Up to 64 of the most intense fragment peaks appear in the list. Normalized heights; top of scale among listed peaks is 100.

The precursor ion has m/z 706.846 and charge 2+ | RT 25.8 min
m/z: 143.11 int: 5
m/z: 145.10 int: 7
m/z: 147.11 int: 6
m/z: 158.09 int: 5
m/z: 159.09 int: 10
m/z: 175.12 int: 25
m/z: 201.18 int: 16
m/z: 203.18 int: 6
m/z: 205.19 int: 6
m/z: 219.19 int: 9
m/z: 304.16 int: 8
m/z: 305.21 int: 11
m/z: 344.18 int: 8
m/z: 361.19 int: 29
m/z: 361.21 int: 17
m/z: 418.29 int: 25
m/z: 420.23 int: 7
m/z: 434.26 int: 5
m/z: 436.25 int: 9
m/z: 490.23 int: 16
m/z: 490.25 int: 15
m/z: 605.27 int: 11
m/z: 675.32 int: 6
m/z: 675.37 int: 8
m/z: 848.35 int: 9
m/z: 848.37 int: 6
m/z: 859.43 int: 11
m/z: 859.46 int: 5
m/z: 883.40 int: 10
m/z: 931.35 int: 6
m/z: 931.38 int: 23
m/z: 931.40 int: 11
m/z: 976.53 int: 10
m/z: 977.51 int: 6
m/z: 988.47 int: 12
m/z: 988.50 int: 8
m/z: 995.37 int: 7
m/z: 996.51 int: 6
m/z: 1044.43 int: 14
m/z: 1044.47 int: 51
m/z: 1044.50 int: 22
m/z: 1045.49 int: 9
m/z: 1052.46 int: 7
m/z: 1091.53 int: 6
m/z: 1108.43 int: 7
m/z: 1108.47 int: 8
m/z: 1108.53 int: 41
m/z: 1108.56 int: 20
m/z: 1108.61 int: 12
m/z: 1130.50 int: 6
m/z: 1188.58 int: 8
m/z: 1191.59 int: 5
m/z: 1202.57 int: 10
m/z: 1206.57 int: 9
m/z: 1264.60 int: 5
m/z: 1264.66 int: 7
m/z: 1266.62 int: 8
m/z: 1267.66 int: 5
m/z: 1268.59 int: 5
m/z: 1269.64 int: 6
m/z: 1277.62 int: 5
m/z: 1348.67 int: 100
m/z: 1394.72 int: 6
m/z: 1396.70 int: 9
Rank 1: (itraq8)-LM(ox)NEDEWR
Est. probability: 0.99
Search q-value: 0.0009
Taxon: Felis catus
Precursor neutral mass: 1411.677 Da
Stretches of unproven order: N3-E4
Assignments:
* 175.12 = y1
* 361.19 = y2
* 490.23 = y3
* 605.27 = y4
* 848.35 = y6
* 995.37 = y7
* 418.29 = b1
* 1052.46 = b6
* 344.18 = y2-NH3
* 931.38 = y7-CH4SO
* 988.47 = b6-CH4SO
* 159.09 = imm. W
* 305.21 = intact tag

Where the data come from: Species: Felis catus. Conditions of this sample: time: 7 days post-infection. The peptides result from digestion with trypsin. Note that the instrument was TripleTOF 5600.